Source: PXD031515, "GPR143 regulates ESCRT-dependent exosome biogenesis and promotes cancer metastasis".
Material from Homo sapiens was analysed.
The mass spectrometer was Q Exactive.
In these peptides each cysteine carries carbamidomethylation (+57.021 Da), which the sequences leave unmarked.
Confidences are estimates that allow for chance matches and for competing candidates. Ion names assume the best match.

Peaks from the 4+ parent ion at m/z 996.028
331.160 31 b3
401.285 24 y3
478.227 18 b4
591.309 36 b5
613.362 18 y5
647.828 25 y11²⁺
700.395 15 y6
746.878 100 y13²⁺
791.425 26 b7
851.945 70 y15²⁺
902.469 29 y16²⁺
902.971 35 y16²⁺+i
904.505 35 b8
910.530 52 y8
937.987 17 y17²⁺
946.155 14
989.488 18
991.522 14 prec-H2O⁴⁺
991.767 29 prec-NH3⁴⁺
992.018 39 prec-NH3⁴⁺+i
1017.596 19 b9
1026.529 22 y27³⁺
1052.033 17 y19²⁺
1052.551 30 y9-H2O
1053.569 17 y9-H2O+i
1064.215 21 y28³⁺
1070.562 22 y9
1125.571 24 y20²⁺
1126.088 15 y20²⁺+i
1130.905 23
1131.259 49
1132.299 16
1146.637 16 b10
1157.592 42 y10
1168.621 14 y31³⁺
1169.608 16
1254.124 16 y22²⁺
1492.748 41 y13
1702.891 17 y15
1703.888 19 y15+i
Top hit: SKDFLSLLLESLKEQFNNATPIPTHSCPLSPDLIR (prob. 99%)
Elemental formula: C178H286N46O55S | Precursor neutral mass: 3980.083 Da | Order taken from the database: S1-D3, S6-L7, S11-K13, E14-Q15, P21-I22, P23-T24, P28-L29, P31-D32, L33-R35